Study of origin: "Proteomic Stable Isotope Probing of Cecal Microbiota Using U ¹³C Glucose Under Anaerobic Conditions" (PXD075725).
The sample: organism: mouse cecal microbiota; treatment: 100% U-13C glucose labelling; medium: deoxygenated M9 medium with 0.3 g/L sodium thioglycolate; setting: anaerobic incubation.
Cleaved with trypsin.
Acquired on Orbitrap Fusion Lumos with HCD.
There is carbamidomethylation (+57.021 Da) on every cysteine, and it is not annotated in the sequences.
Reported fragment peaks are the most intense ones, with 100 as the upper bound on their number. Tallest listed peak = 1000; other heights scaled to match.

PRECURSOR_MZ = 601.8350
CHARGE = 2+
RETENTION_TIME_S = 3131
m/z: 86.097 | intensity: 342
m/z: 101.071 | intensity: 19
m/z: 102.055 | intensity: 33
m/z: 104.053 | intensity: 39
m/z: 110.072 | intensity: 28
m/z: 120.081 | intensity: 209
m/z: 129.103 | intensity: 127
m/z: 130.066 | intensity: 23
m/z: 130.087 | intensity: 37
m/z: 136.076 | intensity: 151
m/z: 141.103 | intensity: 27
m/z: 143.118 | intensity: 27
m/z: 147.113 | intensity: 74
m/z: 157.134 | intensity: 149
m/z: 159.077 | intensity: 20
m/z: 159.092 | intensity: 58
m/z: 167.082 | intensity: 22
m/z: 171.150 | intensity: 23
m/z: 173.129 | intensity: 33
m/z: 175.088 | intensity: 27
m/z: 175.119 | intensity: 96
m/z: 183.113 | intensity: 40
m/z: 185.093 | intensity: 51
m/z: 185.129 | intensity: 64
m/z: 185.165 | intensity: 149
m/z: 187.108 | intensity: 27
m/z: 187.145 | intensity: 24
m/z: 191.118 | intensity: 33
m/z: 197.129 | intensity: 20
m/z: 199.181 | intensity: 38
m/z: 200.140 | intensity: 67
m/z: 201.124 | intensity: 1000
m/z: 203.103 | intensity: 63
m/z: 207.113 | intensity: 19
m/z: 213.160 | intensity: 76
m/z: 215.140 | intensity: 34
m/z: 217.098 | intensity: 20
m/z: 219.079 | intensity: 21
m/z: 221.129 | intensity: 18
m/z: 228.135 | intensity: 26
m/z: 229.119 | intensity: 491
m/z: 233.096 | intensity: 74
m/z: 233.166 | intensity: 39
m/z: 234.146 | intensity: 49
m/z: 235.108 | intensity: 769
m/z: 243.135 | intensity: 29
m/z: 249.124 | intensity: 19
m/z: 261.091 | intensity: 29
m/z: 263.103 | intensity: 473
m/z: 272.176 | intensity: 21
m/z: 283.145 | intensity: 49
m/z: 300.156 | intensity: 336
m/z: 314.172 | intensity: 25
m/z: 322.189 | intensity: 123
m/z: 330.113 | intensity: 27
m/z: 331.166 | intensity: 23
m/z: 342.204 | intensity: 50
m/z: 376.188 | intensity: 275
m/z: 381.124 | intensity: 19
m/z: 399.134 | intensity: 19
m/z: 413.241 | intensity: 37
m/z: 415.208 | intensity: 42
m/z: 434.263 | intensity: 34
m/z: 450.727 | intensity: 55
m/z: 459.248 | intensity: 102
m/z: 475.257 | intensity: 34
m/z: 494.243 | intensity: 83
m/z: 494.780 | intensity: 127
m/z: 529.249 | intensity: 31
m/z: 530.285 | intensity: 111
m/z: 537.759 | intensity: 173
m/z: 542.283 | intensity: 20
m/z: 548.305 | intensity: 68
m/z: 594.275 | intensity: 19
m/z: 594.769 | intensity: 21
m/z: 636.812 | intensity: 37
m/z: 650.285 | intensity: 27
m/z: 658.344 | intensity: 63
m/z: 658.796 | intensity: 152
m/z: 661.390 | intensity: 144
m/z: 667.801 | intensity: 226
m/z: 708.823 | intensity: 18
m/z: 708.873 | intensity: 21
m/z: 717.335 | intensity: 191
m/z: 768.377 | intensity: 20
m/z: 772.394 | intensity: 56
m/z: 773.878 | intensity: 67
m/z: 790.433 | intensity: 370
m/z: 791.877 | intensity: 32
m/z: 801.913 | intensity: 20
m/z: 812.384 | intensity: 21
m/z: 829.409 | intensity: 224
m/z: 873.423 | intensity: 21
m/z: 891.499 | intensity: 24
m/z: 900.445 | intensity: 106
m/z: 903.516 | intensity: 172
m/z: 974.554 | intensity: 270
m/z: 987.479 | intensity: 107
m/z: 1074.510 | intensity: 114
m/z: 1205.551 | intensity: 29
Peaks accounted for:
* 147.11 = y1 +K
* 234.15 = y2 +S
* 434.26 = y4 +SL
* 548.31 = y5 +N
* 661.39 = y6 +L
* 790.43 = y7 +E
* 903.52 = y8 +I
* 974.55 = y9 +A
* 229.12 = b2 +DI
* 300.16 = b3 +A
* 413.24 = b4 +I
* 542.28 = b5 +E
* 129.10 = y1-H2O
* 130.09 = y1-NH3
* 201.12 = a2
* 314.17 = internal AIE
* 86.10 = imm. L/I
* 102.06 = imm. E
Sequence: DIAIELNSLSK
Confidence: firm
Modifications: none; Mass error: +0.0 ppm; Backbone bonds with an ion: 8 of 10; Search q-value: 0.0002; Measured neutral mass: 1201.655 Da